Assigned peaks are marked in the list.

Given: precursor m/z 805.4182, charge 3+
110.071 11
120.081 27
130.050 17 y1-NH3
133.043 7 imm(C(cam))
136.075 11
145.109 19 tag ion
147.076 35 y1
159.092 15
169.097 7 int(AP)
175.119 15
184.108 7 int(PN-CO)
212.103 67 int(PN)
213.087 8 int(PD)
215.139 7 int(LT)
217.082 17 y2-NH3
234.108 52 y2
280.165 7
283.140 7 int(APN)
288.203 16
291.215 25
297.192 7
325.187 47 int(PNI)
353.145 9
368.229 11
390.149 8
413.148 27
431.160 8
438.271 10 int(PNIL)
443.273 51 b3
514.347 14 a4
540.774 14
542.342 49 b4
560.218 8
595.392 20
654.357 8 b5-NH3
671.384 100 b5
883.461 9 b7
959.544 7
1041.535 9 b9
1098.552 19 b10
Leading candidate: [iTRAQ4plex]-ALNVEPDGTGLTC[Carbamidomethyl]SLAPNILSQ [probable, 90%]
Chemical formula: C100[13C]3H172N27[15N]O36S
Mass error: +1.9 ppm
Protein: Peroxiredoxin-5, mitochondrial (Prdx5, P99029)
Location: 188-209
Taxon: Mus musculus
Measured neutral mass: 2413.233 Da
Order taken from the database: A1-N3, P6-D7, G8-T9, L11-L20

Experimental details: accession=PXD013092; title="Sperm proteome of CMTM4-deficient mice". Biological source: Mus musculus. Recorded for this sample: material: sperm; itraq mix: Cmtm4 knockout and wild type. Digestion: trypsin. Instrument = Q Exactive.